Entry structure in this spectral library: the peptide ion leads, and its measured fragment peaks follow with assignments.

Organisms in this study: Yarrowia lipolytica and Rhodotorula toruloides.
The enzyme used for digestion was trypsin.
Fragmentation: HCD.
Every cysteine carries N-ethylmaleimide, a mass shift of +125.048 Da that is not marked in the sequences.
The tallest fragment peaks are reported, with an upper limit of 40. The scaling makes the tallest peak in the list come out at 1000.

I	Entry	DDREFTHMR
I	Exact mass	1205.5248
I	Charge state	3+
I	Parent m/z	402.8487
# Ion m/z,norm. int.,annotation
110.070,565,imm. H
120.080,555,imm. F
158.092,61,y(1)-NH3
175.118,477,y(1)
222.112,654,y(3)²⁺
269.106,68,int. HM
272.636,138,y(4)²⁺
288.202,91,
289.132,84,y(2)-NH3
306.159,970,y(2)
318.142,316,
324.908,176,
326.163,232,y(7)³⁺
346.170,61,y(5)²⁺
358.503,139,
364.506,635,y(8)³⁺
367.834,74,
374.870,61,
387.162,173,b(3)
388.172,78,
391.169,85,
392.879,71,
396.845,377,prec-H2O³⁺
397.174,112,prec-NH3³⁺
401.177,77,int. DRE
426.191,86,y(3)-NH3
437.196,92,
443.218,1000,y(3)
480.228,72,y(7)-NH3²⁺
488.209,184,a(4)
516.204,478,b(4)
544.265,360,y(4)
546.256,84,y(8)²⁺
548.245,85,int. DREF
635.277,246,a(5)
663.273,372,b(5)
720.303,107,
736.325,127,a(6)
746.309,197,b(6)-H2O
764.320,225,b(6)
$$$$
ID confidence: confident, 99%

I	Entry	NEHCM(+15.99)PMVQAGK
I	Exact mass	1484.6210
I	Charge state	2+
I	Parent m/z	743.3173
# Ion m/z,norm. int.,annotation
110.071,263,imm. H
111.261,88,
126.824,107,
130.587,100,
147.012,116,
148.205,190,
148.214,482,
148.227,457,
148.236,262,
168.264,122,
172.070,158,
178.318,303,
204.133,315,y(2)
248.903,145,
260.924,137,
275.170,369,y(3)
363.142,247,b(3)-H2O
381.152,268,b(3)
403.226,195,y(4)
527.727,139,
589.771,224,y(10)-CH4SO²⁺
621.775,823,y(10)²⁺
702.812,234,
711.314,1000,prec-CH4SO²⁺
722.094,154,
730.392,202,y(7)
734.798,347,prec-NH3²⁺
756.240,164,b(5)
813.431,173,
1041.486,315,y(9)-CH4SO
$$$$
ID confidence: confident, 99%

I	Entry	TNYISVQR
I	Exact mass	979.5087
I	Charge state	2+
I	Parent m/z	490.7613
# Ion m/z,norm. int.,annotation
113.034,51,
129.066,108,
136.076,91,imm. Y
171.076,59,
172.072,38,
175.119,95,y(1)
178.325,13,
181.061,41,
188.103,64,a(2)
198.087,40,b(2)-H2O
199.071,73,b(2)-NH3
216.098,699,b(2)
249.160,66,int. YI-CO
250.119,45,int. NY-CO
272.172,14,
277.154,24,int. YI
278.113,18,int. NY
286.151,58,y(2)-NH3
303.178,62,y(2)
334.140,116,
346.176,31,
351.166,20,a(3)
361.152,24,b(3)-H2O
362.134,40,b(3)-NH3
379.162,270,b(3)
402.246,95,y(3)
429.214,60,
447.224,238,
464.245,19,
472.253,26,y(4)-NH3
473.249,31,
475.219,13,b(4)-NH3
481.756,31,prec-H2O²⁺
602.362,726,y(5)
748.398,20,y(6)-NH3
765.424,1000,y(6)
775.403,16,
862.446,20,y(7)-NH3
879.463,61,y(7)
890.423,25,
$$$$
ID confidence: confident, 99%

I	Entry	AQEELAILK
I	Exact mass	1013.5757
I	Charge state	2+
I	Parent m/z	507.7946
# Ion m/z,norm. int.,annotation
129.101,57,y(1)-H2O
130.085,33,y(1)-NH3
147.112,105,y(1)
166.049,80,
172.107,35,a(2)
183.075,312,b(2)-NH3
199.106,32,
200.102,370,b(2)
221.127,94,
227.102,64,
241.081,43,
260.196,159,y(2)
263.138,65,
298.212,35,int. LAI
329.145,40,b(3)
354.166,39,int. EEL-H2O
372.176,45,int. EEL
373.281,78,y(3)
425.203,50,
443.213,120,int. EELA
444.317,123,y(4)
463.270,194,y(8)-H2O²⁺
472.276,36,y(8)²⁺
483.208,38,
484.268,73,
490.768,80,
554.247,77,b(5)-NH3
556.298,76,
557.403,101,y(5)
598.325,100,
636.822,33,
642.312,51,b(6)
647.858,174,
686.444,202,y(6)
712.379,136,
755.394,39,b(7)
797.473,88,y(7)-H2O
815.487,1000,y(7)
856.441,47,
926.517,269,y(8)-NH3
$$$$
ID confidence: confident, 99%

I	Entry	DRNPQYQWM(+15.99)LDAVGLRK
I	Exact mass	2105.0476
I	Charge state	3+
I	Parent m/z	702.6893
# Ion m/z,norm. int.,annotation
130.064,140,
136.075,198,imm. Y
159.091,341,imm. W
175.118,97,
185.164,79,
322.216,100,y(6)²⁺
379.729,76,y(7)²⁺
386.177,130,b(3)
387.680,112,b(6)²⁺
401.215,80,
436.273,88,y(8)²⁺
473.319,341,y(4)
536.242,75,
544.750,282,b(8)²⁺
572.387,209,y(5)
602.830,191,y(10)²⁺
609.755,77,b(9)-NH3²⁺
611.290,473,b(5)
618.267,243,b(9)²⁺
643.425,417,y(6)
664.349,79,y(16)³⁺
675.347,73,
675.681,155,
681.357,1000,prec-CH4SO³⁺
696.689,82,prec-H2O³⁺
697.016,222,prec-NH3³⁺
758.452,577,y(7)
774.352,392,b(6)
829.893,120,
830.394,258,
871.535,568,y(8)
874.415,74,a(7)
902.410,757,b(7)
954.575,201,y(9)-CH4SO
1018.571,267,y(9)
1088.489,200,b(8)
1106.471,135,
1140.652,167,y(10)-CH4SO
1204.650,252,y(10)
1235.528,100,b(9)
$$$$
ID confidence: confident, 99%

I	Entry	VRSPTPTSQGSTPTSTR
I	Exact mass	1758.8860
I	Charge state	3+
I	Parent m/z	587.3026
# Ion m/z,norm. int.,annotation
110.071,110,
171.112,78,
175.118,89,y(1)
178.324,158,
216.097,92,int. SQ
281.152,262,y(5)²⁺
361.203,84,b(7)-H2O²⁺
370.209,125,b(7)²⁺
404.718,166,b(8)-H2O²⁺
413.235,79,
458.728,124,y(9)-H2O²⁺
464.248,74,y(4)
506.265,172,b(10)²⁺
523.300,113,b(5)-H2O
532.847,64,
540.772,69,b(11)-H2O²⁺
541.310,763,b(5)
561.299,1000,y(5)
569.620,110,
575.298,122,
576.755,96,
610.300,76,y(12)²⁺
639.433,67,
662.349,212,y(6)
667.431,75,
713.812,86,
739.411,359,b(7)
749.378,250,y(7)
770.380,116,
770.835,181,
788.385,107,y(8)-H2O
806.400,820,y(8)
808.438,116,b(8)-H2O
826.446,170,b(8)
917.433,71,y(9)-NH3
934.461,168,y(9)
954.500,119,b(9)
1021.495,140,y(10)
1080.542,88,b(11)-H2O
1199.601,100,b(12)
$$$$
ID confidence: confident, 99%